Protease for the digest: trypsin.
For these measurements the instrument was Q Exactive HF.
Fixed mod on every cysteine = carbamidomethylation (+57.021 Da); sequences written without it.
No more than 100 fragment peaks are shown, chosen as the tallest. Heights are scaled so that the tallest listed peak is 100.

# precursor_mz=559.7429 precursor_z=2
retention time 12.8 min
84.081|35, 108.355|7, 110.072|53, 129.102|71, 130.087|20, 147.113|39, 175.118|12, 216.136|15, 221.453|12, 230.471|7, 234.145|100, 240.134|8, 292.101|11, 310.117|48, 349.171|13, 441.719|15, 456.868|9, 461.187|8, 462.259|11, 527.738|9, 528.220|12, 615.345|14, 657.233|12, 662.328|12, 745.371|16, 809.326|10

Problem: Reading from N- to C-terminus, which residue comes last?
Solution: K, that is, lysine.

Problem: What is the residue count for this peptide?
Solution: 10 residues long.

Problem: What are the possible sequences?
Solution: DGHM[Oxidation]AEIDSK [near certain]

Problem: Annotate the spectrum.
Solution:
84.081 immonium K-NH3
110.072 immonium H
129.102 y1-H2O
130.087 y1-NH3
147.113 y1
216.136 y2-H2O
234.145 y2
292.101 b3-H2O
310.117 b3
349.171 y3
462.259 y4
657.233 b6
662.328 y6
745.371 y7-CH4SO

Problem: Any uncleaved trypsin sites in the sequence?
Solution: None were missed.

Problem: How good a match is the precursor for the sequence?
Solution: The calculated value is m/z 559.7428, and the resulting error is +0.2 ppm.

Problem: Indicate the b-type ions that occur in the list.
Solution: b3 and b6.